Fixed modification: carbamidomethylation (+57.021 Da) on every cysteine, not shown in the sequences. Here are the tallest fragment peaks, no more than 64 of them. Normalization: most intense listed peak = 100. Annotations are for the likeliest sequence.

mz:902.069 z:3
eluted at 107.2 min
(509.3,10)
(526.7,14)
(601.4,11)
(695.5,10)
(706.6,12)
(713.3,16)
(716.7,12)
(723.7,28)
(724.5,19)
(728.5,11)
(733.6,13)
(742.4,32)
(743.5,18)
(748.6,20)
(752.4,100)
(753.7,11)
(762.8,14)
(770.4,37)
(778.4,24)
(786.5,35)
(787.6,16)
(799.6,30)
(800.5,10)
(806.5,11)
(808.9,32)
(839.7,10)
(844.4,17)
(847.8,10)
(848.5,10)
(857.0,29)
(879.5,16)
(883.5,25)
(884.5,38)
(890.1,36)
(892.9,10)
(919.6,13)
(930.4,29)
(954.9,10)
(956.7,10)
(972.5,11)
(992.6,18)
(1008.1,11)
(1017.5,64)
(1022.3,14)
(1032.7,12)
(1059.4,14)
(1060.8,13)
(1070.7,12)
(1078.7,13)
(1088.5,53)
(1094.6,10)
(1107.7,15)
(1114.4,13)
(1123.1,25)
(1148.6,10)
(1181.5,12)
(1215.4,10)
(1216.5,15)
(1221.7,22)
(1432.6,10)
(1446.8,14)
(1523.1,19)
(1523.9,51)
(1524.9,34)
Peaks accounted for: 713.3: y6; 770.4: y7; 930.4: y8; 1017.5: y9; 509.3: y9++; 1088.5: y10; 601.4: y11++; 742.4: y14++; 799.6: y15++; 857.0: y16++; 1094.6: y21++; 1123.1: y22++; 778.4: b8; 879.5: b9; 992.6: b10; 1107.7: b11; 1221.7: b12; 752.4: b15++; 808.9: b16++; 1148.6: b23++; 733.6: y14-H2O++
First choice: QSMLGGGFTIDNPNAIASCGCGSSFR
Confidence: firm, 99%
Chemical formula: C111H174N34O39S3
Theoretical neutral mass: 2703.1840 Da
Bond coverage: 14 of 25
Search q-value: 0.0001
Species: Bacillus subtilis
Observed mass: 2703.185 Da

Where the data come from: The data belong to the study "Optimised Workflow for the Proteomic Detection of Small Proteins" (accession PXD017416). Source organism: Bacillus subtilis subsp. subtilis str. 168. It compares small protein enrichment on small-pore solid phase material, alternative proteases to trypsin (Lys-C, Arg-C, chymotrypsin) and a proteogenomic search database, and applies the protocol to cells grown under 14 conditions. Recorded for this sample: strain: 168 trp+; material: cells; extract: trypsin digest; method: LTQ Orbitrap Elite, CID. Protease for the digest: trypsin. How were the ions fragmented? By CID. Fragments were measured at unit resolution, so match them within 0.5 m/z.